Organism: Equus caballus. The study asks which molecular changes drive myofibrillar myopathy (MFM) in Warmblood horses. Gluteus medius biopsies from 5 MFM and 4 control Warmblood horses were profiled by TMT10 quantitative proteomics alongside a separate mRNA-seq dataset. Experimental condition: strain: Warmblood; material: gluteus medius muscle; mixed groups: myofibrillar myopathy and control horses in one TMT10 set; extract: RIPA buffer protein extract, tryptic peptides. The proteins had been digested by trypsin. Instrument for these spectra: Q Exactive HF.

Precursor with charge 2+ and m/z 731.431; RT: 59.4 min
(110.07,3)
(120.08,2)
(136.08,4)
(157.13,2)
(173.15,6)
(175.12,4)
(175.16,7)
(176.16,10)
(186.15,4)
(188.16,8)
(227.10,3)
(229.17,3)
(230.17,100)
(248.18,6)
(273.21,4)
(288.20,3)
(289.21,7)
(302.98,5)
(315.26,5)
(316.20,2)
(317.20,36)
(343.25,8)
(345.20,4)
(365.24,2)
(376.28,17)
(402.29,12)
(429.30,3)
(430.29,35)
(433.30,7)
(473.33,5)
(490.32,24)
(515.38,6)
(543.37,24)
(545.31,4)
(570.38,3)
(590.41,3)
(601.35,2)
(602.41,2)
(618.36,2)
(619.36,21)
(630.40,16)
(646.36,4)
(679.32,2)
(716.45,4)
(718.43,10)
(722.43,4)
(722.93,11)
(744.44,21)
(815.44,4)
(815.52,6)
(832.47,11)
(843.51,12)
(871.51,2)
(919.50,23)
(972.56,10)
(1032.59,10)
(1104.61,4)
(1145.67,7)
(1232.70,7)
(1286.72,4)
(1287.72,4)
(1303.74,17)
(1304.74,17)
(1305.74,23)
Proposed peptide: (tmt)-SLLSNVEGGK(tmt), 99%
Modifications: a TMT 6/10/11-plex tag on the N-terminus and a TMT 6/10/11-plex tag on K10
Chemical formula: C58[13C]8H114N14[15N]2O20
Intensity explained: 69%
Cleavages seen: 9 of 9
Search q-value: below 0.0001
Protein match: Carbonic anhydrase 1 (CA1, P00917)
Residues: 229-238
Precursor neutral mass: 1460.847 Da
Order taken from the database: none
Peak assignments:
(110.07,3) "?"
(120.08,2) "?"
(136.08,4) "?"
(157.13,2) "?"
(173.15,6) "?"
(175.12,4) "?"
(175.16,7) "?"
(176.16,10) "?"
(186.15,4) "?"
(188.16,8) "?"
(227.10,3) "?"
(229.17,3) "?"
(230.17,100) "cleaved tag"
(248.18,6) "?"
(273.21,4) "?"
(288.20,3) "?"
(289.21,7) "a1"
(302.98,5) "?"
(315.26,5) "?"
(316.20,2) "?"
(317.20,36) "b1"
(343.25,8) "?"
(345.20,4) "?"
(365.24,2) "?"
(376.28,17) "y1"
(402.29,12) "a2"
(429.30,3) "?"
(430.29,35) "b2"
(433.30,7) "y2"
(473.33,5) "?"
(490.32,24) "y3"
(515.38,6) "a3"
(543.37,24) "b3"
(545.31,4) "?"
(570.38,3) "?"
(590.41,3) "?"
(601.35,2) "y4-18"
(602.41,2) "a4"
(618.36,2) "?"
(619.36,21) "y4"
(630.40,16) "b4"
(646.36,4) "?"
(679.32,2) "?"
(716.45,4) "a5"
(718.43,10) "y5"
(722.43,4) "parent-18^2+"
(722.93,11) "parent-17^2+"
(744.44,21) "b5"
(815.44,4) "y6-17"
(815.52,6) "a6"
(832.47,11) "y6"
(843.51,12) "b6"
(871.51,2) "?"
(919.50,23) "y7"
(972.56,10) "b7"
(1032.59,10) "y8"
(1104.61,4) "?"
(1145.67,7) "y9"
(1232.70,7) "?"
(1286.72,4) "?"
(1287.72,4) "?"
(1303.74,17) "?"
(1304.74,17) "?"
(1305.74,23) "?"